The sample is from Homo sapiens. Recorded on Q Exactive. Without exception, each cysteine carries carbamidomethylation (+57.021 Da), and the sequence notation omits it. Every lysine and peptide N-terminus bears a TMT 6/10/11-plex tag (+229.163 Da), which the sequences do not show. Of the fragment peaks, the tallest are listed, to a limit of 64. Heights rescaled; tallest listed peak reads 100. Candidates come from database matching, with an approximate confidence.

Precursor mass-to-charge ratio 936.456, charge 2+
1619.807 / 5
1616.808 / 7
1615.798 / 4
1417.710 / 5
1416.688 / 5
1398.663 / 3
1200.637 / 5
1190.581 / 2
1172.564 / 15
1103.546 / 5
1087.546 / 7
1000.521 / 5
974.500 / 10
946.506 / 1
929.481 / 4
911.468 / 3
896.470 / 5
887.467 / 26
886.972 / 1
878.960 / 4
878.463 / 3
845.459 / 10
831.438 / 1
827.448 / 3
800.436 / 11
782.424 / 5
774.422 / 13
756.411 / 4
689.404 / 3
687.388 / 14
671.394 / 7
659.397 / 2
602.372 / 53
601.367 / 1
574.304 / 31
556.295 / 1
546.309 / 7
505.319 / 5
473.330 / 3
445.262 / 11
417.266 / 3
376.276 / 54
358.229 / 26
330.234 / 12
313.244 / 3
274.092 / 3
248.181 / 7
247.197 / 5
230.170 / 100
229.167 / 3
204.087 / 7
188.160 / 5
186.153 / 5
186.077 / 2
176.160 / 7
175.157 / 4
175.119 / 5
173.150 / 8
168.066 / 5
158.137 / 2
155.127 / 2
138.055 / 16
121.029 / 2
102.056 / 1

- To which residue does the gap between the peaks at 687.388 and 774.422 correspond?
  The separation is 87.034, consistent with serine (S) at residue mass 87.032.

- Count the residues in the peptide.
  The peptide is 12 residues long.

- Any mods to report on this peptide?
  Yes, it carries phosphorylation on S9.

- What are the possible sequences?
  QSELSAEES(ph)PEK
ID confidence: 0.99

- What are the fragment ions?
  102.06 (imm(E)) | 230.17 (whole tag) | 330.23 (a1) | 358.23 (b1) | 376.28 (y1) | 417.27 (a2) | 445.26 (b2) | 505.32 (y2) | 546.31 (a3) | 556.30 (b3-18) | 574.30 (b3) | 602.37 (y3) | 659.40 (a4) | 671.39 (y4-98) | 687.39 (b4) | 756.41 (b5-18) | 774.42 (b5) | 800.44 (y5-98) | 827.45 (b6-18) | 845.46 (b6) | 887.47 (p-98^2) | 929.48 (y6-98) | 946.51 (a7) | 974.50 (b7) | 1000.52 (y7-98) | 1087.55 (y8-98) | 1103.55 (b8) | 1172.56 (b9-98) | 1200.64 (y9-98) | 1398.66 (b11-98)

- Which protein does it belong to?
  Coiled-coil domain-containing protein 93 (CCDC93, Q567U6), residues 297 to 308.